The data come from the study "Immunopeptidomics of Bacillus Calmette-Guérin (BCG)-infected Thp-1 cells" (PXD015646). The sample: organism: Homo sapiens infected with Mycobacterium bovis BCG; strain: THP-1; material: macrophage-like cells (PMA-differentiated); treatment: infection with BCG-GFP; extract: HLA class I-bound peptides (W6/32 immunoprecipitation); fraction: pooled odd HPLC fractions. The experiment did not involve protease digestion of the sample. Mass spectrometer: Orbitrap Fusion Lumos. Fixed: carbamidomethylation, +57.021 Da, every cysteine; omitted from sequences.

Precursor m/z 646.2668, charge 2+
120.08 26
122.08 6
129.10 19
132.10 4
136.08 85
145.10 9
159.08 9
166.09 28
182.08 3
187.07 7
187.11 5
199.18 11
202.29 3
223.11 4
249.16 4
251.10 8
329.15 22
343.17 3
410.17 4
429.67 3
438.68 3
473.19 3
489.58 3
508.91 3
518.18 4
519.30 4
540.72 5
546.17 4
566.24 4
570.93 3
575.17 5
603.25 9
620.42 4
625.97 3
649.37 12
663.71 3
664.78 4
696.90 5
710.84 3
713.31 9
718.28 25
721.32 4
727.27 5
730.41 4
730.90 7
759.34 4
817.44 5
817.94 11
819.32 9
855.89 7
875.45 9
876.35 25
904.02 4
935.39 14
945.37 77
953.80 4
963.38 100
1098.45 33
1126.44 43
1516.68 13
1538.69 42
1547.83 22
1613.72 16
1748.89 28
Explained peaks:
166.09 → y1
329.15 → y2
187.07 → b2
343.17 → b3
603.25 → b5
718.28 → b6
819.32 → b7
410.17 → b7^2+
876.35 → b8
438.68 → b8^2+
963.38 → b9
1126.44 → b10
429.67 → b8-H2O^2+
945.37 → b9-H2O
473.19 → b9-H2O^2+
159.08 → a2
935.39 → a9
1098.45 → a10
223.11 → internal SY-CO
251.10 → internal SY
120.08 → imm(F)
136.08 → imm(Y)
Peptide matches:
1. DARMEDTGSYF, secure
PTMs: none | Calculated monoisotopic mass: 1290.5187 Da | Precursor error: +0.3 ppm | Bond coverage: 8 of 10 | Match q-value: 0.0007 | Order not fixed by the main ion series: D1-A2, M4-E5